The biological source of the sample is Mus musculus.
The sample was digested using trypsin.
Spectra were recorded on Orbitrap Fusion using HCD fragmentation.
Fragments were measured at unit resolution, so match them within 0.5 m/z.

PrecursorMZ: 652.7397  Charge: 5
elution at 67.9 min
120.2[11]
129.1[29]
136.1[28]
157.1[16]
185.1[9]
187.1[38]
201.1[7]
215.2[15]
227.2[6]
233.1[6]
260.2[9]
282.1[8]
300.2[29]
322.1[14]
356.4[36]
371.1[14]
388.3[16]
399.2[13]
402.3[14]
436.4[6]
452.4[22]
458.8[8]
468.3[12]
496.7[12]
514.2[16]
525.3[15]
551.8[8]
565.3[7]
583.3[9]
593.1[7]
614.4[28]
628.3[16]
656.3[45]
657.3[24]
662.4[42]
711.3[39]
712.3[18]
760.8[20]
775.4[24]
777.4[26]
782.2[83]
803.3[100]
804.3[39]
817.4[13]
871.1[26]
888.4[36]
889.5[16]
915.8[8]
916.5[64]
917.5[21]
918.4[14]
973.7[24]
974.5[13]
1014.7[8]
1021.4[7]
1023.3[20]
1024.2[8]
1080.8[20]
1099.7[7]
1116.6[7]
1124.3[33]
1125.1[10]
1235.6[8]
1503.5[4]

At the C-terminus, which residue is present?
Lysine (K)

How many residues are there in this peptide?
Peptide length = 28 residues.

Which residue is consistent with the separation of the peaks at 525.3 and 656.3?
Peak-to-peak difference 131.0; matches methionine (M), residue mass 131.0.

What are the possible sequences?
GRPITMFIPSDVDNYDDIRTELPPEKLK
How sure: 99%
Alternative assignments: none found

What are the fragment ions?
260.2: y2, 388.3: y3, 614.4: y5, 711.3: y6, 356.4: y6^2+, 662.4: y11^2+, 777.4: y13^2+, 915.8: y15^2+, 973.7: y16^2+, 1023.3: y17^2+, 1080.8: y18^2+, 1124.3: y19^2+, 782.2: y20^3+, 525.3: b5, 656.3: b6, 803.3: b7, 402.3: b7^2+, 458.8: b8^2+, 129.1: y1-H2O, 371.1: y3-NH3, 628.3: a6, 775.4: a7, 888.4: a8, 136.1: immonium Y, 657.3: b6 iso1, 712.3: y6 iso1, 804.3: b7 iso1

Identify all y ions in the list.
y2, y3, y5, y6, y11, y13, y15, y16, y17, y18, y19 and y20.

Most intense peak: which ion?
What appears at m/z 803.3 is b7, namely the first 7 residues (GRPITMF), charge 1+.

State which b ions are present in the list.
b5, b6, b7 and b8.